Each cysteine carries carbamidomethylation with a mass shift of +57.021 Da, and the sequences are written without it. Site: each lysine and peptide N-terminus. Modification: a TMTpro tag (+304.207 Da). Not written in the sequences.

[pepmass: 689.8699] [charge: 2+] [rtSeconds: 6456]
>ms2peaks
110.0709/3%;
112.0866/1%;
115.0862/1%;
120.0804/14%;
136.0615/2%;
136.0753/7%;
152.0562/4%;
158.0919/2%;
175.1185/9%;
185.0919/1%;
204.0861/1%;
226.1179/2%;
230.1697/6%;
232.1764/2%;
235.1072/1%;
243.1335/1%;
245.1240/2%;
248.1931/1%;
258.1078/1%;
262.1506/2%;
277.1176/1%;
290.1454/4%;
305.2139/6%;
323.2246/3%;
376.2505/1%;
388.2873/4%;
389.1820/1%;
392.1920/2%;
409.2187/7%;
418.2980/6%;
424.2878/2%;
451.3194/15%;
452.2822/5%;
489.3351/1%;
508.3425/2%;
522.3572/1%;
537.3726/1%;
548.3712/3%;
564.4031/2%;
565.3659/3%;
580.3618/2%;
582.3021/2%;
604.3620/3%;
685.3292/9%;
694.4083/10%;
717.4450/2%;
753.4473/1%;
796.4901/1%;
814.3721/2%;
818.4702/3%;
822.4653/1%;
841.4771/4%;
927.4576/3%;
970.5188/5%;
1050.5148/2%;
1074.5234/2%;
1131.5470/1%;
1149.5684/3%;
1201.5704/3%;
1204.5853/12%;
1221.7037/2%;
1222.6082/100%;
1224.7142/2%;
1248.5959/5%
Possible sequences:
  FLEFEFSR (99%)
Calculated monoisotopic mass: 1377.7253 Da
Error: -0.1 ppm
Matched intensity: 29%
From protein: CD109 antigen (Cd109, Q8R422)
Taxon: Mus musculus
Precursor neutral mass: 1377.725 Da
Peak identities:
120.0804 → imm F
694.4083 → b3
175.1185 → y1
685.3292 → y5
409.2187 → y3
305.2139 → tag ion
452.2822 → b1
970.5188 → b5
841.4771 → b4
927.4576 → y7
565.3659 → b2
245.1240 → y2-NH3
158.0919 → y1-NH3
392.1920 → y3-NH3
814.3721 → y6
424.2878 → a1
262.1506 → y2
537.3726 → a2
112.0866 → imm R-NH3

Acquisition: Biological source: Mus musculus. Conditions of this sample: material: chondrocytes; extract: phosphopeptide enriched (Fe-NTA); fraction: 11. Peptides were produced with trypsin as the protease. Note that the instrument was Orbitrap Fusion Lumos.